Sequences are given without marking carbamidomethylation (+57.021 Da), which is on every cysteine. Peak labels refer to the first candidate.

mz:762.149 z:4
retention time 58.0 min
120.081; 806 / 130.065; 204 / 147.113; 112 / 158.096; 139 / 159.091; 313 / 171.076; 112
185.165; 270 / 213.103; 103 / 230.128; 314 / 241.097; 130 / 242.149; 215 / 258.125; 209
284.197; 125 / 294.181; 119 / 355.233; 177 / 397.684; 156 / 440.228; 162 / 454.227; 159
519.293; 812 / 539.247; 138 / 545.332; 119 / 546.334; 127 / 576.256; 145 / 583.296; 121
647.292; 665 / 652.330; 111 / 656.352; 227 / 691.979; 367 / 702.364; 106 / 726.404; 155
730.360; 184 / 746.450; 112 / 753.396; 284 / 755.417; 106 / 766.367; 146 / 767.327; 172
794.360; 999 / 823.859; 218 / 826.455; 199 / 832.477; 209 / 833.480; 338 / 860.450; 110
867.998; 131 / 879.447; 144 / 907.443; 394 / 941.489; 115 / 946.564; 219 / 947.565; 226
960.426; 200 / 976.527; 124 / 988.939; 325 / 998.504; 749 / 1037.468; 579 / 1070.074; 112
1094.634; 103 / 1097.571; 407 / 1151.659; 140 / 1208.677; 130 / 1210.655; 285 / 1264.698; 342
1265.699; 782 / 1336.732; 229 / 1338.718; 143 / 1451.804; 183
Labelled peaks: b7 794.360, y4 519.293, imm. F 120.081, y9 998.504, b6 647.292, y10 1097.571, b8 907.443, y11 1210.655, y5 656.352, internal LQ 242.149, y7 826.455, b7-CH4SO 730.360, y13 1451.804, internal ILQ 355.233, b8^2 454.227, b7^2 397.684, y13^2 726.404, a7 766.367, b5 576.256, a8 879.447, y12 1338.718, y16^2 867.998, internal GLI 284.197, b6-CH4SO 583.296, y2 294.181, y8 941.489, y20^2 1070.074, y1 147.113, y6 755.417
Interpretation: M(ox)RQSGAFLSTSEGLILQLVGDAVHPQFK
Confidence: 99%
Other candidates: none
PTMs: oxidation on M1
Molecular formula: C135H217N37O41S
Monoisotopic mass: 3044.5753 Da
Cleavages seen: 17 of 27
Protein match: Isochorismatase domain-containing protein 2 (ISOC2, Q96AB3)
Organism: Homo sapiens
Measured neutral mass: 3044.567 Da

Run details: Source organism: Homo sapiens. The enzyme used for digestion was trypsin. The peptide ions were fragmented by HCD.